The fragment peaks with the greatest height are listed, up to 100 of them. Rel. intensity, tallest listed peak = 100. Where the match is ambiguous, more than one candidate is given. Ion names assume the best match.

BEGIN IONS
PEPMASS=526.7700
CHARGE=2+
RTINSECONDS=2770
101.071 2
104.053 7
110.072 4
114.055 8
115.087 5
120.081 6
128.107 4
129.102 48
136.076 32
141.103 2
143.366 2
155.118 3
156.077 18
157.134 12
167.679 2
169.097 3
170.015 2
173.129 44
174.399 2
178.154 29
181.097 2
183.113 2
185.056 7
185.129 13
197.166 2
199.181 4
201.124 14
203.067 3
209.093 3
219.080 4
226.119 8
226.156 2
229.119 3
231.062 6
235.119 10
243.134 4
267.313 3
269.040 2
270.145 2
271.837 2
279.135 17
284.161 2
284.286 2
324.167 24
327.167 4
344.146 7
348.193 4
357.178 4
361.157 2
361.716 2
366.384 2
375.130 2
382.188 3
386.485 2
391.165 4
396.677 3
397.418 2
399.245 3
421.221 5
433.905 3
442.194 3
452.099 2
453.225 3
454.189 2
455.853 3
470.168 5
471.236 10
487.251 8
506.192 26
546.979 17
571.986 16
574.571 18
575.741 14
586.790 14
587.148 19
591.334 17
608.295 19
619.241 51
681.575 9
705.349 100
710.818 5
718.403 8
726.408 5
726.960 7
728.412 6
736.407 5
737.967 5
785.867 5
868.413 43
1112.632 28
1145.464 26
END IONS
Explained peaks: 156.077 is y1, 324.167 is y3, 471.236 is y4, 608.295 is y5, 705.349 is y6, 868.413 is y7, 185.129 is b2, 348.193 is b3, 453.225 is y4-H2O, 157.134 is a2, 382.188 is internal-PHF, 110.072 is immonium H, 120.081 is immonium F, 136.076 is immonium Y
Suggested sequence: ALYPHFPAH
Match confidence: 0.98
Next best: none in contention
Theoretical neutral mass: 1051.5240 Da
From protein: Anaphase-promoting complex subunit 1 (ANAPC1, Q9H1A4)
Residues: 1587-1595
Protein's organism: Homo sapiens
Observed mass: 1051.525 Da

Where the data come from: Organism: Homo sapiens. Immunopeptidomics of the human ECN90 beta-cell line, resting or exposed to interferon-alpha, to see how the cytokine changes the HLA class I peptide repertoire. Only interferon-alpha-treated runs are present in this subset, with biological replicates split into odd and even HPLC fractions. Sample details: strain: ECN90 beta-cell line; material: pancreatic beta cells; treatment: interferon-alpha; fraction: even HPLC fractions pool. Enzyme field: none; sample not digested. MS used: Q Exactive HF.